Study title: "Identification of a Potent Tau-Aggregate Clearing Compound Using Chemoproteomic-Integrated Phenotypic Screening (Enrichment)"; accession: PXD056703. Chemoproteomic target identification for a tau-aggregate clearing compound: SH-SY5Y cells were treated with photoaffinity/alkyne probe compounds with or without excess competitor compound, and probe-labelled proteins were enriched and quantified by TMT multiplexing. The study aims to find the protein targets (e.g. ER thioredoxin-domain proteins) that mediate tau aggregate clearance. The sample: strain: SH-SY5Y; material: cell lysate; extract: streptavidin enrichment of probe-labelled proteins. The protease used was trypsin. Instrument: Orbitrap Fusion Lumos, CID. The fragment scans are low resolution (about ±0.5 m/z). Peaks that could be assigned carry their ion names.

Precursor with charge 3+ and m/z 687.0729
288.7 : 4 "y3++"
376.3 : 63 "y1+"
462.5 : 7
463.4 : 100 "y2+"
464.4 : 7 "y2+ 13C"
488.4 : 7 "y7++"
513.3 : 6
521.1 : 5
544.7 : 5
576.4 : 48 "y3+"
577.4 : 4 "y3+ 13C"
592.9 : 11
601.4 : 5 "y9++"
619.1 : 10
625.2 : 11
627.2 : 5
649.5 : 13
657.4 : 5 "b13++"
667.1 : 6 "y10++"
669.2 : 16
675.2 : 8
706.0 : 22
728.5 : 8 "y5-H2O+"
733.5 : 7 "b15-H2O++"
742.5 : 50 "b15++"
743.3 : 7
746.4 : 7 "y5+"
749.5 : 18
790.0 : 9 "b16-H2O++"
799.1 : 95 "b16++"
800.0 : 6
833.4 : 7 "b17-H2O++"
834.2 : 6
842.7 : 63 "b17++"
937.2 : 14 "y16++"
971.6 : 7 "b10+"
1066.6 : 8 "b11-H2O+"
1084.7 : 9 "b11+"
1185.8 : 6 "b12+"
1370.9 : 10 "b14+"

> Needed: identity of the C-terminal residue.
Lysine (K)

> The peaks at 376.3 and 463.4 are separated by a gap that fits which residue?
The gap amounts to 87.1; the matching residue is serine (S) at residue mass 87.0.

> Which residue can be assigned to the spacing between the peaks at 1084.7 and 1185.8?
Gap 101.1: threonine (T), residue mass 101.0.

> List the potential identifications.
SVPLAATSMLITQGLISK[+229.1629] - high, 99%

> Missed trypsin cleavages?
No.

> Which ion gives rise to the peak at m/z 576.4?
The identity of the m/z 576.4 peak is y3+: the last 3 residues (ISK), charge 1+.

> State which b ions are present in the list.
b10, b11, b12, b13, b14, b15, b16 and b17.

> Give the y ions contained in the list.
y1, y2, y3, y5, y7, y9, y10 and y16.